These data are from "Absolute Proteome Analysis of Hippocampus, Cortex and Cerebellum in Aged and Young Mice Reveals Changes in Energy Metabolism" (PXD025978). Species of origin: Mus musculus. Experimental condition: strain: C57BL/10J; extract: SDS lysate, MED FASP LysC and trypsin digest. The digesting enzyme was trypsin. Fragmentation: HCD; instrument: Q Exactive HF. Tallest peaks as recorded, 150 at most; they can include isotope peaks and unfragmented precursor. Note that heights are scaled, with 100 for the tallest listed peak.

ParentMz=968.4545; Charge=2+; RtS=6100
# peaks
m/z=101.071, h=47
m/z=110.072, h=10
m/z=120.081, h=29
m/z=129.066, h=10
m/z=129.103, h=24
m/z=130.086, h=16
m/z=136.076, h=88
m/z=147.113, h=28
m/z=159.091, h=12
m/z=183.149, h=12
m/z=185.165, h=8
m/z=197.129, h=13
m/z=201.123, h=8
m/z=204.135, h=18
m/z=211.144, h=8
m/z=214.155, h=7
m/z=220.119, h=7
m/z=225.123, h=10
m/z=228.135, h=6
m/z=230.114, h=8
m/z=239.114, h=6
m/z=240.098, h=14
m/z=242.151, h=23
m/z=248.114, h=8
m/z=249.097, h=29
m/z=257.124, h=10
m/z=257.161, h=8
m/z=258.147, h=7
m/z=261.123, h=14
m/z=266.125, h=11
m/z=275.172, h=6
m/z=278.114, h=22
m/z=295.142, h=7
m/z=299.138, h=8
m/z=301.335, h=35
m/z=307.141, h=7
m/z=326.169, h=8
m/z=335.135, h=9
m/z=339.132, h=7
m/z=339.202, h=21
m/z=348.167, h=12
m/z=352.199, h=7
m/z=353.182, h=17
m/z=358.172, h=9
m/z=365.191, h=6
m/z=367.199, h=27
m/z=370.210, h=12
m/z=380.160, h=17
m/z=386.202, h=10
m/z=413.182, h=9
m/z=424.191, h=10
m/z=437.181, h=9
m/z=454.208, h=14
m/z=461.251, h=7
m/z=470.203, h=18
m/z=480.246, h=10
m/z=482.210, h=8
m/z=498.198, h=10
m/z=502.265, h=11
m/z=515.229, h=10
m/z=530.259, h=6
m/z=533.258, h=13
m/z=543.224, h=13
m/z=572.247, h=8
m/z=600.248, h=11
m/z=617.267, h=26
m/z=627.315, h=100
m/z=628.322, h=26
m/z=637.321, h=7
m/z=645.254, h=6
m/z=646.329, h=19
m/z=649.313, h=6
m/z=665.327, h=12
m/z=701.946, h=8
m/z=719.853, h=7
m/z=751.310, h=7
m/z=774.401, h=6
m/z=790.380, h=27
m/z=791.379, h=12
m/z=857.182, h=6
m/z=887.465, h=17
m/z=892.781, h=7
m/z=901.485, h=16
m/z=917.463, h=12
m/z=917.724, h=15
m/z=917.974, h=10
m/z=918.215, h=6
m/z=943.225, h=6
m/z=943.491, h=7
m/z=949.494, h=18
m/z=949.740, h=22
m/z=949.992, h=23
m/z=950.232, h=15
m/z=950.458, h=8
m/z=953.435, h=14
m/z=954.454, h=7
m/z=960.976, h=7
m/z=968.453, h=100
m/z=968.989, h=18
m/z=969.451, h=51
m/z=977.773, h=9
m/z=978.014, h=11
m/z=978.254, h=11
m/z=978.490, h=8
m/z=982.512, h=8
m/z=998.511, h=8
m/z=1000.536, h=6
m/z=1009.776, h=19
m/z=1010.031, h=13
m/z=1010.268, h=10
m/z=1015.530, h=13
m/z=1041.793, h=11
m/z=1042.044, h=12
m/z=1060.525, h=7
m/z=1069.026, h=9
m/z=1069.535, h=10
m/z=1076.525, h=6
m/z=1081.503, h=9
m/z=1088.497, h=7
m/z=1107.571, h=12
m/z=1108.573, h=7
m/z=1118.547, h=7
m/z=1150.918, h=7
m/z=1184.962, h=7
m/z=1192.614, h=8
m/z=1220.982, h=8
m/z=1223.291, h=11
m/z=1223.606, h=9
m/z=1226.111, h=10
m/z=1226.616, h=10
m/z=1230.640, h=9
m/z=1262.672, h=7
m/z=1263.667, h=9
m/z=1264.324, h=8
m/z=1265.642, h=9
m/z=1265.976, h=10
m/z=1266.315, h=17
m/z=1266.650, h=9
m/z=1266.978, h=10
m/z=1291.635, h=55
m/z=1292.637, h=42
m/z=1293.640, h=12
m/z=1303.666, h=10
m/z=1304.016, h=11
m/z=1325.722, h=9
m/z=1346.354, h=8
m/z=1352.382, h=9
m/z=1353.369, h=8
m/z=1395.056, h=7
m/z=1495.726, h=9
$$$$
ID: GGYYGFPLQYYPYYGK
How sure: 0.99
Modified residues: none | Chemical formula: C98H122N18O24 | Theoretical neutral mass: 1934.8879 Da | Precursor error: +3.4 ppm | Backbone bonds with an ion: 12 of 15 | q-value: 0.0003 | Source protein: Sodium/potassium-transporting ATPase subunit beta-1 (Atp1b1, P14094) | Location: 234-249 | Termini: one end was not made by the enzyme
Fragment ions: 101.071 imm Q, 120.081 imm F, 129.103 y1-H2O, 130.086 y1-NH3, 136.076 imm Y, 147.113 y1, 204.135 y2, 278.114 b3, 339.202 int PLQ, 367.199 y3, 424.191 int YYP, 470.203 a5, 498.198 b5, 502.265 int PLQY, 530.259 y4, 627.315 y5, 628.322 y5 M+1, 646.329 y10^2, 665.327 int PLQYY, 719.853 y11^2, 790.380 y6, 791.379 y6 M+1, 953.435 y7, 968.453 prec^2, 1081.503 y8, 1291.635 y10, 1292.637 y10 M+1, 1293.640 y10 M+2, 1495.726 y12